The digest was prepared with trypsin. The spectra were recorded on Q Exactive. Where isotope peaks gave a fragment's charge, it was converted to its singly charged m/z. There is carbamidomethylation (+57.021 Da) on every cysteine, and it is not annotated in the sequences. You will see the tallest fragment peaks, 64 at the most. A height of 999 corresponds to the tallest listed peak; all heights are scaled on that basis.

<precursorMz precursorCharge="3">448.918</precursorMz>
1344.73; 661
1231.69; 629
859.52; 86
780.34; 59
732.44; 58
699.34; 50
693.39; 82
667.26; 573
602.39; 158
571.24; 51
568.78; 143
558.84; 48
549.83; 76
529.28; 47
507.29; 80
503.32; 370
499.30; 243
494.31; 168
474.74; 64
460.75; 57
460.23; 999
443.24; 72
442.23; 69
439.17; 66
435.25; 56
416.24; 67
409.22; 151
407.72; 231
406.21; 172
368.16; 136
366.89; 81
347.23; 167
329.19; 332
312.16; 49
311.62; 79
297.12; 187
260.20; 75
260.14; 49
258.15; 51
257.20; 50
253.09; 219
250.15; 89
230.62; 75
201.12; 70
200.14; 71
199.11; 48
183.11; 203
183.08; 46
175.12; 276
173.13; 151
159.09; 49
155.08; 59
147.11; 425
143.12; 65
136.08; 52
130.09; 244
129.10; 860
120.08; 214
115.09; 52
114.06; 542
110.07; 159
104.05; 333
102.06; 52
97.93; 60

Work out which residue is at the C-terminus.
Residue: lysine (K).

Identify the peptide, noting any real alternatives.
[Acetyl]-ADEKKEVGVSLK
How sure: 99%

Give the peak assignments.
y1 = 147.11, y2 = 260.20, y3 = 347.23, y5 = 503.32, y6 = 602.39, y8 = 859.52, y9^2+ = 494.31, y10^2+ = 558.84, y11 = 1231.69, b1 = 114.06, y1-H2O = 129.10, y1-NH3 = 130.09, y10-H2O^2+ = 549.83, prec-NH3^3+ = 443.24, prec = 1344.73, immonium E = 102.06

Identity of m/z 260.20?
The peak at m/z 260.20 is the ion y2, which here means the last 2 residues (LK), charge 1+.